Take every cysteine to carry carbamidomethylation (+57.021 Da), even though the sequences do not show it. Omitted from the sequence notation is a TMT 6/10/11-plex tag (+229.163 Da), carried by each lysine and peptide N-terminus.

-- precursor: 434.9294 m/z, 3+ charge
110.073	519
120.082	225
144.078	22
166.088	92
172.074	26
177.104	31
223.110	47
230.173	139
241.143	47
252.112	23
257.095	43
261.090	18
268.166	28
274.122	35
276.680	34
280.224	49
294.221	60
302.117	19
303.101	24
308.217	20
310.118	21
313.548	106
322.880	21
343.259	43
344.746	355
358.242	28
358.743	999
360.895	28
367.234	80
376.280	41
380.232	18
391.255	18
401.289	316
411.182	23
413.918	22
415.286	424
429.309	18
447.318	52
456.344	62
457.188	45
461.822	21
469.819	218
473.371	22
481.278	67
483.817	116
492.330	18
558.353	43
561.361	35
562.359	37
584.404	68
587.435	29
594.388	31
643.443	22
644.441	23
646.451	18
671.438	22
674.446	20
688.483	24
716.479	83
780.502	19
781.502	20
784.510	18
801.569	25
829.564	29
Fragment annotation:
m/z 166.088: y1
m/z 223.110: y2
m/z 587.435: b1
m/z 294.221: b1(2+)
m/z 716.479: b2
m/z 358.743: b2(2+)
m/z 829.564: b3
m/z 415.286: b3(2+)
m/z 483.817: b4(2+)
m/z 457.188: y4-NH3
m/z 688.483: a2
m/z 801.569: a3
m/z 144.078: internal NG-CO
m/z 172.074: internal NG
m/z 252.112: internal HN
m/z 110.073: imm(H)
m/z 120.082: imm(F)
m/z 230.173: whole tag
Interpretation: KEIHNGF
ID confidence: fairly high, 95%
Other possibilities: none found
Modifications: only the fixed ones; Molecular formula: C54[13C]8H97N13[15N]2O15; Monoisotopic mass: 1301.7498 Da; Precursor mass error: +12.7 ppm; Protein: Histone deacetylase superfamily (Dhaf_2733, B8FWE7); Protein positions: 93-99; Organism: Desulfitobacterium hafniense

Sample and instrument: Organism: Desulfitobacterium hafniense DCB-2. Protease for the digest: trypsin. Which instrument and fragmentation? Orbitrap Fusion Lumos and HCD.